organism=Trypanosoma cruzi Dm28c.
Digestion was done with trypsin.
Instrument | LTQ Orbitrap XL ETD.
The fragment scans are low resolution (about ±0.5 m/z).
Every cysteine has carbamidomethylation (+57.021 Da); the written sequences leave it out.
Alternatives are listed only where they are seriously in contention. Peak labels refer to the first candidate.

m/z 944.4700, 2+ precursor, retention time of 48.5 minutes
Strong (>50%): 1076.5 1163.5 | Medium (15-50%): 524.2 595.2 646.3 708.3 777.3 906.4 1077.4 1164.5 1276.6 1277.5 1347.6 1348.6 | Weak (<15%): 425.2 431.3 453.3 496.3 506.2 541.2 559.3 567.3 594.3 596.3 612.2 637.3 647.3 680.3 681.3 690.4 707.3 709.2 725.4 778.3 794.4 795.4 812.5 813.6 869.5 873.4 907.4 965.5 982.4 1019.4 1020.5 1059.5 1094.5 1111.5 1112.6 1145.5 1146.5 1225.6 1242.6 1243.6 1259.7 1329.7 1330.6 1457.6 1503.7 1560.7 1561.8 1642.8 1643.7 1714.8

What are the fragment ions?
y_11 1163.5, y_10 1076.5, y_13 1347.6, y_11 isotope 1164.5, y_8 906.4, y_12 1276.6, y_10 isotope 1077.4, y_6 646.3, y_13 isotope 1348.6, y_7 777.3, b_7-NH3 524.2, b_9-NH3 708.3, y_12 isotope 1277.5, b_8-NH3 595.2, y_9 1019.4, y_8 isotope 907.4, b_9 725.4, b_10-NH3 795.4, b_14 1242.6, b_10 812.5, y_5 559.3, y_16 1560.7, b_12-NH3 965.5, b_8 612.2, y_4 431.3, y_6 isotope 647.3, b_9-NH3 isotope 709.2, y_9 isotope 1020.5, y_7 isotope 778.3, b_6-NH3 425.2, b_9-H2O 707.3, y_11-NH3 1146.5, y_11-H2O 1145.5, b_14 isotope 1243.6, y_16 isotope 1561.8, b_12 982.4, b_10-H2O 794.4, y_15 1503.7, b_13 1111.5, b_11 869.5, b_16 1457.6, b_8-NH3 isotope 596.3, b_13-NH3 1094.5, y_10-NH3 1059.5, b_10 isotope 813.6, y_12-NH3 1259.7, b_18 1642.8, b_14-NH3 1225.6, b_13 isotope 1112.6, y_18++ 873.4, b_8-H2O 594.3, b_18 isotope 1643.7

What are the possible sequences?
AANAGGVAISGLEMSQNAAR, confident

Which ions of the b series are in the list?
b8, b9, b10, b11, b12, b13, b14, b16 and b18.